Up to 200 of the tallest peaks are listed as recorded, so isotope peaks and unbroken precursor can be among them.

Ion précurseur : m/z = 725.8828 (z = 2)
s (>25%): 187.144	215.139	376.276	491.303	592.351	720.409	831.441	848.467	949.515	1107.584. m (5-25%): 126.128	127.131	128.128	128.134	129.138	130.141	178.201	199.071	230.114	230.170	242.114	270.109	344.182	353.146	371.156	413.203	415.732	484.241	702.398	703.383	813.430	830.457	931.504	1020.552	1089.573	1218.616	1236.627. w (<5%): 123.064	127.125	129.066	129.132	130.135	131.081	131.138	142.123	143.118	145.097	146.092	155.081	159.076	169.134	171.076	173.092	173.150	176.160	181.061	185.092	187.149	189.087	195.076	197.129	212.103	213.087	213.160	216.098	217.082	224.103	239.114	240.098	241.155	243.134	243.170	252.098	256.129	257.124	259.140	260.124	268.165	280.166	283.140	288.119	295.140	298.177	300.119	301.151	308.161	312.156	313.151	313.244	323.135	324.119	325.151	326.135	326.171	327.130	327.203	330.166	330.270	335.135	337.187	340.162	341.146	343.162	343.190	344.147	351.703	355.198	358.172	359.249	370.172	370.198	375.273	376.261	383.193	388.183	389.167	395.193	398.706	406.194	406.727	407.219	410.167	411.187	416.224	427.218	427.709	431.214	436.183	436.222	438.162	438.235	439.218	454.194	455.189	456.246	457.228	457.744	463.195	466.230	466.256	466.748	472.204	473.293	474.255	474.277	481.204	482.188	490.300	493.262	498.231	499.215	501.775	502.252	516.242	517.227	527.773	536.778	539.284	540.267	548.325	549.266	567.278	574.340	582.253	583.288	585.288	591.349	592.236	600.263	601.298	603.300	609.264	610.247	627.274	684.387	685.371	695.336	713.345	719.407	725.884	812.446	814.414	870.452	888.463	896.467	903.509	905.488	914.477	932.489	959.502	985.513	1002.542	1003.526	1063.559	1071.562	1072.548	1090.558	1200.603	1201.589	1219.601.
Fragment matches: [(376.276, "y1 +K(+229.16)"), (491.303, "y2 +D"), (592.351, "y3 +T"), (720.409, "y4 +Q"), (848.467, "y5 +Q"), (949.515, "y6 +T"), (1020.552, "y7 +A"), (1107.584, "y8 +S"), (1236.627, "y9 +E"), (215.139, "b2 +TI"), (344.182, "b3 +E"), (431.214, "b4 +S"), (502.252, "b5 +A"), (603.300, "b6 +T"), (359.249, "y1-NH3"), (473.293, "y2-H2O"), (474.277, "y2-NH3"), (574.340, "y3-H2O"), (702.398, "y4-H2O"), (703.383, "y4-NH3"), (830.457, "y5-H2O"), (831.441, "y5-NH3"), (415.732, "y5-H2O^2"), (416.224, "y5-NH3^2"), (931.504, "y6-H2O"), (932.489, "y6-NH3"), (466.256, "y6-H2O^2"), (466.748, "y6-NH3^2"), (1002.542, "y7-H2O"), (1003.526, "y7-NH3"), (501.775, "y7-H2O^2"), (1089.573, "y8-H2O"), (1090.558, "y8-NH3"), (1218.616, "y9-H2O"), (1219.601, "y9-NH3"), (197.129, "b2-H2O"), (326.171, "b3-H2O"), (413.203, "b4-H2O"), (484.241, "b5-H2O"), (585.288, "b6-H2O"), (713.345, "b7-H2O"), (187.144, "a2"), (474.255, "a5"), (725.884, "parent^2"), (131.081, "int(SA-CO)"), (145.097, "int(AT-CO)"), (155.081, "int(AT-H2O)"), (159.076, "int(SA)"), (173.092, "int(AT)"), (189.087, "int(ES-CO)"), (199.071, "int(ES-H2O)"), (212.103, "int(TQ-H2O)"), (217.082, "int(ES)"), (230.114, "int(TQ)"), (242.114, "int(SAT-H2O)"), (243.134, "int(IE)"), (257.124, "int(QQ)"), (260.124, "int(SAT)"), (270.109, "int(ESA-H2O)"), (283.140, "int(ATQ-H2O)"), (288.119, "int(ESA)"), (301.151, "int(ATQ)"), (312.156, "int(IES-H2O)"), (330.166, "int(IES)"), (340.162, "int(TQQ-H2O)"), (358.172, "int(TQQ)"), (388.183, "int(SATQ)"), (389.167, "int(ESAT)"), (230.170, "whole tag"), (126.128, "reporter"), (127.125, "reporter"), (127.131, "reporter"), (128.128, "reporter"), (128.134, "reporter"), (129.132, "reporter"), (129.138, "reporter"), (130.135, "reporter"), (130.141, "reporter"), (131.138, "reporter")]
Interpretation: TIESATQQTDK(+229.16)
Reliability: 0.99
Chemical formula: C57[13C]4H104N15[15N]O24
Error: -0.2 ppm
Intensity explained: 81%
Protein's organism: Mus musculus
Neutral mass: 1449.751 Da
Residues the ladder does not order: T1-I2

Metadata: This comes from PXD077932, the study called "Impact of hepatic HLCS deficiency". The origin of the sample is Mus musculus. Study of how liver-specific loss of the biotin ligase Hlcs, which removes all biotin-dependent carboxylation, changes the liver proteome. Livers of 24 h fasted Hlcs floxed mice injected with eGFP (control) or iCre virus were pooled in one TMT 10-plex set and fractionated into 24 fractions. The protein sample was treated with trypsin for digestion. MS instrument: Orbitrap Fusion Lumos | fragmentation: HCD.